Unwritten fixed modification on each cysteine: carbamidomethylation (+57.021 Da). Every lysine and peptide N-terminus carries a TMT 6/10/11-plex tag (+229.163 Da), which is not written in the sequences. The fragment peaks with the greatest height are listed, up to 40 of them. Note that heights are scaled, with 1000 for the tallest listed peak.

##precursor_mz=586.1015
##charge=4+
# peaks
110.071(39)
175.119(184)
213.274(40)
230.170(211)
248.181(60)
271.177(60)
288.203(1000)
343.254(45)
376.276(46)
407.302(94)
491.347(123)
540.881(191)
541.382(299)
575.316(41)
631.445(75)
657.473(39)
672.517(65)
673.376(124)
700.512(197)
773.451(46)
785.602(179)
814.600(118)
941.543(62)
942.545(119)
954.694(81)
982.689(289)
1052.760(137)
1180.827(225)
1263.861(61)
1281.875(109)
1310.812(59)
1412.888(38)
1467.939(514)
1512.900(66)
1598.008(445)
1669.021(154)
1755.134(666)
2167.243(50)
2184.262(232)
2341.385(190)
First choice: TLNN[Deamidated]KFASFIDKVR, very low, 25%; or TLN[Deamidated]NKFASFIDKVR, very low, 10%
The site of the modification is ambiguous.
Measured neutral mass: 2340.377 Da
Ions assigned for the leading candidate: 175.119 y_1 | 230.170 tag ion | 631.445 y_3 | 673.376 b_4 | 1669.021 y_10 | 2341.385 precursor

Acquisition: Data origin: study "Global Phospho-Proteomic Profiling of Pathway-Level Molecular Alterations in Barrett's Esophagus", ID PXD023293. The material is from Homo sapiens. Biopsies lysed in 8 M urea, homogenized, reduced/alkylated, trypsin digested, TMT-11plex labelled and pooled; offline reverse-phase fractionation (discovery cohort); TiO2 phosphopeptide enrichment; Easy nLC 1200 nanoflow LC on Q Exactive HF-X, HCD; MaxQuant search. Sample details: material: esophageal biopsy; multiplexed: Barrett's esophagus, paired adjacent normal and non-Barrett's control biopsies. Digestion protease: trypsin. The peptides were measured on Q Exactive HF-X. These are deconvoluted peaks, so an ion of higher charge, the precursor included, can appear at its 1+ m/z.